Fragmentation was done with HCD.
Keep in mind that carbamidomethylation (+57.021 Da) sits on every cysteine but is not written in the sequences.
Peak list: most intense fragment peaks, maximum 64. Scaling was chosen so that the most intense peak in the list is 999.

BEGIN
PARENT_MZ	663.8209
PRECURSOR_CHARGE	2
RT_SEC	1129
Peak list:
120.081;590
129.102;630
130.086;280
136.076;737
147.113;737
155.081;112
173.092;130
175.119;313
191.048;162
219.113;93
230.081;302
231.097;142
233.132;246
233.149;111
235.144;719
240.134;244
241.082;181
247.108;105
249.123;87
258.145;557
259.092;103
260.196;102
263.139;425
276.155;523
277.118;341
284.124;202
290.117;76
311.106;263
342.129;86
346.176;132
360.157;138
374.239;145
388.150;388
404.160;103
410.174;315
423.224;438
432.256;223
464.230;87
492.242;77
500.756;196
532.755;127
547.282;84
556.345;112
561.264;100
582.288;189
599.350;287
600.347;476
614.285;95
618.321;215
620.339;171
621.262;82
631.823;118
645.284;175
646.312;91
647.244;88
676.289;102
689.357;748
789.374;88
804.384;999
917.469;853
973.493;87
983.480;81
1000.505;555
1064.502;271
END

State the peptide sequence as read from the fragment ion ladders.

The 2+ precursor at m/z 663.8209 corresponds to a neutral mass of 1325.627 Da.

y series from the C-terminal end, starting value H2O + H+ (19.018):
y1 147.113: +128.095 = K
y2 276.155: +129.042 = E
y3 432.256: +156.101 = R
y4 547.282: +115.026 = D
y5 618.321: +71.039 = A
y6 689.357: +71.036 = A
y7 804.384: +115.027 = D
y8 917.469: +113.085 = L/I
y9 1064.502: +147.033 = M(+15.99)
Going from the last y ion to the whole peptide (MH+): 262.13 = a gap consistent with V + Y

b ladder, read from the N-terminal end, beginning with a proton (1.007):
b2 263.139: +262.132 = a gap consistent with V + Y
b3 410.174: +147.035 = M(+15.99)

Result: [262.132]M(ox)LDAADREK, incomplete where a mass is shown. Read L as L or I.

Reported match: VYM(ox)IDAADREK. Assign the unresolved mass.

262.132 = VY (calculated 262.132)
The peptide's calculated mass is 1325.629 Da.

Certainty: 99%
Marked peaks: [(147.113, "y1"), (276.155, "y2"), (432.256, "y3"), (547.282, "y4"), (618.321, "y5"), (689.357, "y6"), (804.384, "y7"), (917.469, "y8"), (1064.502, "y9"), (532.755, "y9++"), (614.285, "y10++"), (263.139, "b2"), (410.174, "b3"), (129.102, "y1-H2O"), (130.086, "y1-NH3"), (258.145, "y2-H2O"), (1000.505, "y9-CH4SO"), (500.756, "y9-CH4SO++"), (582.288, "y10-CH4SO++"), (346.176, "b3-CH4SO"), (235.144, "a2"), (631.823, "p-CH4SO++"), (311.106, "int(YM(ox))"), (136.076, "immonium Y")]